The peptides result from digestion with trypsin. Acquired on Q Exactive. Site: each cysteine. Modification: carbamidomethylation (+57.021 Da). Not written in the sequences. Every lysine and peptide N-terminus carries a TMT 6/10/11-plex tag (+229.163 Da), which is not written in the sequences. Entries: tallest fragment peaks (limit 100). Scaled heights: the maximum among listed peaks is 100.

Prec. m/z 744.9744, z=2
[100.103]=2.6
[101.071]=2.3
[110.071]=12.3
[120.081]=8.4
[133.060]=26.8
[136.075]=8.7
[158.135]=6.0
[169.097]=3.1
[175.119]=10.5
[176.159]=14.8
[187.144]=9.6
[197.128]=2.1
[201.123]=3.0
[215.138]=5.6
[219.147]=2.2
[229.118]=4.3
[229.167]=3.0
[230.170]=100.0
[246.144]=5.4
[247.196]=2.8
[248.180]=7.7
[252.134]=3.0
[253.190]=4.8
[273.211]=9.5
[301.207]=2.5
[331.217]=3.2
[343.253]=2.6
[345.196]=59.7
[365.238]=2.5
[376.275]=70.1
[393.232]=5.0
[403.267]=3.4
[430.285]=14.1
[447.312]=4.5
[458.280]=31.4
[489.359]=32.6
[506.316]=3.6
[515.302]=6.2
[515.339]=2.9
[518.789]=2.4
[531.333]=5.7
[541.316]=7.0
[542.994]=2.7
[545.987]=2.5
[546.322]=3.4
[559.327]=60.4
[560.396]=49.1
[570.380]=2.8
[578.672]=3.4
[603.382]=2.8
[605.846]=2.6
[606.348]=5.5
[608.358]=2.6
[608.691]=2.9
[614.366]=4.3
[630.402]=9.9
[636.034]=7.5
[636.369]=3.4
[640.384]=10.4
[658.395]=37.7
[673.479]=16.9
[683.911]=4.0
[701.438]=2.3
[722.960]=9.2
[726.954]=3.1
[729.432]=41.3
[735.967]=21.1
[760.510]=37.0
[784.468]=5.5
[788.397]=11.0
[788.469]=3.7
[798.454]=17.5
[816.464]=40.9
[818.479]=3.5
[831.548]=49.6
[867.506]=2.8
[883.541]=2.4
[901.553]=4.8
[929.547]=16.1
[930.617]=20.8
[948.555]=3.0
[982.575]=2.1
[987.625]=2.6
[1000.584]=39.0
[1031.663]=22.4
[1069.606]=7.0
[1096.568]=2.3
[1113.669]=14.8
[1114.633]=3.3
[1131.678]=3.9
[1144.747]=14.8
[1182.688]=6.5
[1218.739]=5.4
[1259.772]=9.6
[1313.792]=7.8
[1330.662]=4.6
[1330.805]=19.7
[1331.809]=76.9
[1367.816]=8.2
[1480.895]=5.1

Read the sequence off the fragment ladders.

From precursor m/z 744.9744 and charge 2+, the neutral mass comes to 1487.934 Da.

Take water plus a proton (19.018) as the start and read the y series from the C-terminus:
y1 376.275: +357.257 = K(+229.16)
y2 489.359: +113.084 = L/I
y3 560.396: +71.037 = A
y4 673.479: +113.083 = L/I
y5 760.510: +87.031 = S
y6 831.548: +71.038 = A
y7 930.617: +99.069 = V
y8 1031.663: +101.046 = T
y9 1144.747: +113.084 = L/I
Step from the last y ion to MH+: 344.19 = D with the terminal +229.16

Stepping through the b ions from the N-terminus, beginning from a proton (1.007):
b1 345.196: +344.189 = D with the terminal +229.16
b2 458.280: +113.084 = L/I
b3 559.327: +101.047 = T
b4 658.395: +99.068 = V
b5 729.432: +71.037 = A
b6 816.464: +87.032 = S
b7 929.547: +113.083 = L/I
b8 1000.584: +71.037 = A
b9 1113.669: +113.085 = L/I
Remainder from the last b ion to MH+ minus water: 357.26 = K(+229.16)

With a calculated mass of 1487.933 Da, DLTVASIALK is the matched peptide. Note that the steps do not separate L from I.

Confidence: 99%
Fragment matches: 187.144 (int. LT-CO), 197.128 (int. LT-H2O), 201.123 (int. TV), 215.138 (int. LT), 230.170 (intact tag), 345.196 (b1), 376.275 (y1), 430.285 (a2), 458.280 (b2), 489.359 (y2), 531.333 (a3), 541.316 (b3-H2O), 559.327 (b3), 560.396 (y3), 630.402 (a4), 640.384 (b4-H2O), 658.395 (b4), 673.479 (y4), 701.438 (a5), 729.432 (b5), 735.967 (p-H2O(2+)), 760.510 (y5), 788.469 (a6), 798.454 (b6-H2O), 816.464 (b6), 831.548 (y6), 901.553 (a7), 929.547 (b7), 930.617 (y7), 982.575 (b8-H2O), 1000.584 (b8), 1031.663 (y8), 1113.669 (b9), 1144.747 (y9)